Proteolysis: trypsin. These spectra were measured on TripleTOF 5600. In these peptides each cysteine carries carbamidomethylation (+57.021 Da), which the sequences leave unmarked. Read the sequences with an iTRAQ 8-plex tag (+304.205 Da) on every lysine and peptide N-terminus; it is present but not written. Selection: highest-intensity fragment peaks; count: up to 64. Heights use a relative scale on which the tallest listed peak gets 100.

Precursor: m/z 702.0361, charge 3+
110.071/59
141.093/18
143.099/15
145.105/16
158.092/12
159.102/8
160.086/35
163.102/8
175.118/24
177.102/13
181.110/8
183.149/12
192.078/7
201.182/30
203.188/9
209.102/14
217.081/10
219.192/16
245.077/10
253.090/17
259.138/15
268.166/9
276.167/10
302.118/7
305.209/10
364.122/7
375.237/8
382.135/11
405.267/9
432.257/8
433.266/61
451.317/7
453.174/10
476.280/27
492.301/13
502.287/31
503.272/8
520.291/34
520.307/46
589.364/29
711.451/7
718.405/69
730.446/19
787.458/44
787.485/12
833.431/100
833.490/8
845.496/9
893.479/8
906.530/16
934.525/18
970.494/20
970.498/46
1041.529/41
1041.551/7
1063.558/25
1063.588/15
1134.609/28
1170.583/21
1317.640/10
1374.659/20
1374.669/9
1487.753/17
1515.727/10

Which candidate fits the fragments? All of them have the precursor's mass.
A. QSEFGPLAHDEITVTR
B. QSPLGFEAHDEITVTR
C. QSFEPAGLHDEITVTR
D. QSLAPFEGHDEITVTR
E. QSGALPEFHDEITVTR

B

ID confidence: very strong
Assignments: 833.431 = y7 | 718.405 = y6 | 433.266 = b1 | 110.071 = imm. H | 520.307 = b2 | 787.458 = b5 | 1041.529 = y9 | 502.287 = b2-H2O | 589.364 = y5 | 1134.609 = b8 | 476.280 = y4 | 1063.558 = b7 | 175.118 = y1 | 1170.583 = y10 | 970.494 = y8 | 730.446 = b4 | 934.525 = b6 | 253.090 = HD internal | 1487.753 = y13 | 906.530 = a6 | 259.138 = y2-NH3 | 209.102 = AH internal | 492.301 = a2 | 158.092 = y1-NH3 | 382.135 = HDE internal | 245.077 = DE internal | 453.174 = EAHD internal | 276.167 = y2 | 305.209 = tag ion | 217.081 = DE-CO internal | 1515.727 = b11 | 1317.640 = y11 | 1374.669 = y12 | 268.166 = PLG internal | 375.237 = y3 | 503.272 = b2-NH3 | 364.122 = HDE-H2O internal